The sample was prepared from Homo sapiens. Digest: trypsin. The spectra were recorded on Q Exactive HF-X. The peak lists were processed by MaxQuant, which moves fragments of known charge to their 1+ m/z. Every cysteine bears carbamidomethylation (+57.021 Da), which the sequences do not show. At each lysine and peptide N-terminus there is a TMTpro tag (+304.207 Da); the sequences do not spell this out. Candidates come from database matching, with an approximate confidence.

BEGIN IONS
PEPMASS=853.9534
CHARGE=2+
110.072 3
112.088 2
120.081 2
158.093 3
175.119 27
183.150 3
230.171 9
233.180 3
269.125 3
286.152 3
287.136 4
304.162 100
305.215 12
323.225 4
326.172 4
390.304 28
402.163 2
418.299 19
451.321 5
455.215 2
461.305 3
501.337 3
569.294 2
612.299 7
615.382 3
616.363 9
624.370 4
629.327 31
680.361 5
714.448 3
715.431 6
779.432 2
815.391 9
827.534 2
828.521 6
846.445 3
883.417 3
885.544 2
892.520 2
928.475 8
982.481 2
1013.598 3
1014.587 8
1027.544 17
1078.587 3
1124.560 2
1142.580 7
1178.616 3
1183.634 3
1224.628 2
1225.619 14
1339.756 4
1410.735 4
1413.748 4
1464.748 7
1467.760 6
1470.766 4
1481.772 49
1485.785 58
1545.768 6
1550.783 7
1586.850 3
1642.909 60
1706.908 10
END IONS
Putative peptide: IM(+15.99)N(+0.98)VIGEPIDER (confidence 0.99)
Modified residues: oxidation on M2 and deamidation on N3 | Theoretical neutral mass: 1705.8881 Da | Mass error: +2.4 ppm | Share of listed intensity explained: 54% | Bond coverage: 8 of 11 | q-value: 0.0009 | Neutral mass: 1705.892 Da | Stretches of unproven order: G6-E7, P8-D10
Annotation: [(175.119, "y1"), (304.162, "y2"), (629.327, "y5"), (815.391, "y7"), (928.475, "y8"), (1027.544, "y9"), (1142.580, "y10"), (418.299, "b1"), (680.361, "b3"), (779.432, "b4"), (892.520, "b5"), (1078.587, "b7"), (158.093, "y1-NH3"), (286.152, "y2-H2O"), (287.136, "y2-NH3"), (402.163, "y3-NH3"), (612.299, "y5-NH3"), (1124.560, "y10-H2O"), (501.337, "b2-CH4SO"), (616.363, "b3-CH4SO"), (715.431, "b4-CH4SO"), (828.521, "b5-CH4SO"), (885.544, "b6-CH4SO"), (1014.587, "b7-CH4SO"), (390.304, "a1"), (1706.908, "p"), (326.172, "int PID"), (455.215, "int EPID"), (112.088, "imm(R-NH3)"), (305.215, "tag ion")]